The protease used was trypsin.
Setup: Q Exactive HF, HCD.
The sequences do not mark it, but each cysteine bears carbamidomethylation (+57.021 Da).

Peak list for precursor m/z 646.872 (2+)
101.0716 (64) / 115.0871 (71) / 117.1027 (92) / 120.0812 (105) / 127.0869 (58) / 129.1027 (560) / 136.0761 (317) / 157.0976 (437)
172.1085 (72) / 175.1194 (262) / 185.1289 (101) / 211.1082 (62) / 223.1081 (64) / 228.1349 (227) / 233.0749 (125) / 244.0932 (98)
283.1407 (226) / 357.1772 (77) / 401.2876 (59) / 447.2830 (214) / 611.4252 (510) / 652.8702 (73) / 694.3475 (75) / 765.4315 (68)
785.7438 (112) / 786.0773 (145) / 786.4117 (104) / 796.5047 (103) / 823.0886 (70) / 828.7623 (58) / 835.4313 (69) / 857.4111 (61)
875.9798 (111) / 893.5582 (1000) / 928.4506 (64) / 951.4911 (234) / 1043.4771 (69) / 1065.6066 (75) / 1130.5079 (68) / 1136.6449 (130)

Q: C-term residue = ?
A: Arginine (R)

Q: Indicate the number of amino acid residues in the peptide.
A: 12 residues long.

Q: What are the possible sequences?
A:
- [Carbamyl]-IAGDPGQPILLR (0.85)

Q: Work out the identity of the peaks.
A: 175.1194 y1, 401.2876 y3, 611.4252 y5, 796.5047 y7, 893.5582 y8, 447.2830 y8²⁺, 1065.6066 y10, 1136.6449 y11, 157.0976 b1, 228.1349 b2, 129.1027 a1, 244.0932 int AGD, 283.1407 int PGQ, 101.0716 immonium Q

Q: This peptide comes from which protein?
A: HTH luxR-type domain-containing protein (NITINOP_2383, A0A0S4KXY2), residues 95 to 106.

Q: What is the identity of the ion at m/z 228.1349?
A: m/z 228.1349 is labelled b2, which refers to the first 2 residues (IA), charge 1+.

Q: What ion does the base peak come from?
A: m/z 893.5582 is due to y8, that is, the last 8 residues (PGQPILLR), charge 1+.

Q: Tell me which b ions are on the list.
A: b1 and b2.